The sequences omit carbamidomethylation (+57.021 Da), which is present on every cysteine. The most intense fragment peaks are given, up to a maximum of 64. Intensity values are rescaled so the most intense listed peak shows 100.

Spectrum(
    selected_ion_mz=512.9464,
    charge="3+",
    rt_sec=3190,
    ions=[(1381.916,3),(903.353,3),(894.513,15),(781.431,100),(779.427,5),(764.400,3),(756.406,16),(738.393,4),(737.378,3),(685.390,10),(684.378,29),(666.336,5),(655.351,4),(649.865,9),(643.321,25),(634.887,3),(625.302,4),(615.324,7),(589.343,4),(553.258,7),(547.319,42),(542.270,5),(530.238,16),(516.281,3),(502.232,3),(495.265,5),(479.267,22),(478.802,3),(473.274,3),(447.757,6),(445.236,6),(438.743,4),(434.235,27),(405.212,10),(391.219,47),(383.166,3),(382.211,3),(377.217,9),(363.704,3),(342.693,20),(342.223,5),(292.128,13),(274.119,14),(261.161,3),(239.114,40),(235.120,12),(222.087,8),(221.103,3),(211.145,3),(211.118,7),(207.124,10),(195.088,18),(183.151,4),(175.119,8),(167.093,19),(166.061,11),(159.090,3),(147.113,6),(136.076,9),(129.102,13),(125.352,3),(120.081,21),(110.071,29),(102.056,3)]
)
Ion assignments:
- y1 +R, 175.119
- y4 +STA, 434.235
- y5 +I, 547.319
- y6 +H, 684.378
- y6²⁺, 342.693
- y7 +P, 781.431
- y7²⁺, 391.219
- y8 +L, 894.513
- y8²⁺, 447.757
- y12²⁺, 649.865
- y13³⁺ +H, 479.267
- b2 +TH, 239.114
- b4 +GS, 383.166
- b5 +F, 530.238
- b6 +I, 643.321
- b7 +L, 756.406
- y7-NH3, 764.400
- y7-H2O²⁺, 382.211
- b2-H2O, 221.103
- b6-H2O, 625.302
- b7-H2O, 738.393
- a2, 211.118
- a6, 615.324
- int. HG-CO, 167.093
- int. HG, 195.088
- int. PH-CO, 207.124
- int. LP, 211.145
- int. PH, 235.120
- int. FI, 261.161
- int. GSF-H2O, 274.119
- int. GSF, 292.128
- int. GSFI, 405.212
- Imm-H, 110.071
- Imm-F, 120.081
Best candidate: THGSFILPHISTAR
Probability correct: 99%
Alternatives: none
Modified residues: none
Monoisotopic mass: 1535.8209 Da
Mass error: -2.3 ppm
Explained intensity: 80%
Organism: Homo sapiens
Precursor neutral mass: 1535.817 Da
Residues the ladder does not order: G3-S4, S11-A13

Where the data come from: Sample species: Homo sapiens. For digestion, trypsin was used. Fragmentation = HCD.